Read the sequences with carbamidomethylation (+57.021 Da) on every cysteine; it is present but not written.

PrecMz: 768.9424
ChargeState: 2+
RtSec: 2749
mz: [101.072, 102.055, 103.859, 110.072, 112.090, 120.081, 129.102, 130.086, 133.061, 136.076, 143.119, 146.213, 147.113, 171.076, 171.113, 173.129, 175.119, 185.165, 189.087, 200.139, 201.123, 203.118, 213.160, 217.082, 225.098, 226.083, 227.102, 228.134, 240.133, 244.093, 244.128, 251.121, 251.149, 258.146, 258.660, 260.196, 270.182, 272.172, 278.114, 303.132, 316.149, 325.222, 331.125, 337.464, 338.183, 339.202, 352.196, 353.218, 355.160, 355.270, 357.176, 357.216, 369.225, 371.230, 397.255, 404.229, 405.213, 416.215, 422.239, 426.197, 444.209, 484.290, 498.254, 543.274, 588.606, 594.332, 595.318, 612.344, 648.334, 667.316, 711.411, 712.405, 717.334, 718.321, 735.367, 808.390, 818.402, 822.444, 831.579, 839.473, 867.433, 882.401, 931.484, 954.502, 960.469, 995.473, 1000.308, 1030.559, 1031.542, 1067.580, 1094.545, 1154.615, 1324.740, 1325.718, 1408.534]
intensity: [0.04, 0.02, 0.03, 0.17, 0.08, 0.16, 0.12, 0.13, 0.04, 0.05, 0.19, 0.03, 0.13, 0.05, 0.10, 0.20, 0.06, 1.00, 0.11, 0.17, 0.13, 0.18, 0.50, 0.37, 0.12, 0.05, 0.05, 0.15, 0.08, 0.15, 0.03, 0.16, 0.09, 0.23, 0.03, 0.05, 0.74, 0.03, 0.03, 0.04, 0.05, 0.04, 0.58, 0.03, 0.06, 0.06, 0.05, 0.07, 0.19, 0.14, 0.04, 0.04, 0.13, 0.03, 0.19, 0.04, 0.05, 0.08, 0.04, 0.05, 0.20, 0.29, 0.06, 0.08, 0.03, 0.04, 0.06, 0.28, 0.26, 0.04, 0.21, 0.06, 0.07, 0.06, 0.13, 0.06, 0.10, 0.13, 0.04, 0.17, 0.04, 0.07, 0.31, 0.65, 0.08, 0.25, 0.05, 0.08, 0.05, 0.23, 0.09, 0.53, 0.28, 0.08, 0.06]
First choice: LVGLSIDQVQSHLK
Match probability: 99%
Bond coverage: 13 of 13
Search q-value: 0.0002
Source protein: Peroxiredoxin (TPE_2589, S6A545)
Residues the ladder does not order: none
Identified fragments: Imm-Q (101.072); Imm-H (110.072); y1-18 (129.102); y1-17 (130.086); internal GL-28 (143.119); y1 (147.113); internal GL (171.113); internal LS-28 (173.129); a2 (185.165); internal QV-28 (200.139); internal LS (201.123); b2 (213.160); internal SH (225.098); internal QV (228.134); internal GLS-18 (240.133); internal DQ (244.093); internal HL (251.149); internal GLS (258.146); y2 (260.196); b3 (270.182); internal SID (316.149); internal SHL (338.183); internal IDQ (357.176); internal VGLS (357.216); internal GLSI (371.230); y3 (397.255); y4 (484.290); y5-18 (594.332); y5-17 (595.318); y5 (612.344); y6 (711.411); y13^2+ (712.405); y7-17 (822.444); y7 (839.473); y8 (954.502); y9 (1067.580); y10 (1154.615); y12 (1324.740)
Further peaks fit a co-eluting peptide: SENLVLM(ox)SPEQFK [z=2] - b2 (217.082); b3 (331.125); y3 (422.239); b4 (444.209); b5 (543.274); y5 (648.334); y6 (735.367); y7 (882.401)

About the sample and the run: Sample details: organism: Treponema pedis; material: cell pellet. The protein sample was treated with trypsin for digestion. What were the spectra measured on? Q Exactive.